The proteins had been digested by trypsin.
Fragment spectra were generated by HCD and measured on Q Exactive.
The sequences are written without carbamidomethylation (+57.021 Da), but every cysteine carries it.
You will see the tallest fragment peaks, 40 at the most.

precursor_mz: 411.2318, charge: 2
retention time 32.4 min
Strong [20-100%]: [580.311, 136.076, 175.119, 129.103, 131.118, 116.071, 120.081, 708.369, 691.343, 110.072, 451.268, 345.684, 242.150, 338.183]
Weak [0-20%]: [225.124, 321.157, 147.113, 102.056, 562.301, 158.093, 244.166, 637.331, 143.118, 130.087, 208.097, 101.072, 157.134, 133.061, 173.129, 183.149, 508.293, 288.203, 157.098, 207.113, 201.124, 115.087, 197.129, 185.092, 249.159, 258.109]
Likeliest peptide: IAGEYLR
Conf.: high, 99%
Other candidates: n/a
Modified residues: none; Precursor error: +5.8 ppm; Intensity explained: 52%; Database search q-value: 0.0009; Precursor neutral mass: 820.449 Da; Cleavage: one end was not made by the enzyme; Stretches of unproven order: none
Ions assigned: 102.056 imm. E, 136.076 imm. Y, 157.134 a2, 158.093 y1-NH3, 175.119 y1, 242.150 b3, 258.109 int AGE, 288.203 y2, 345.684 y6-H2O++, 451.268 y3, 562.301 y4-H2O, 580.311 y4, 637.331 y5, 691.343 y6-NH3, 708.369 y6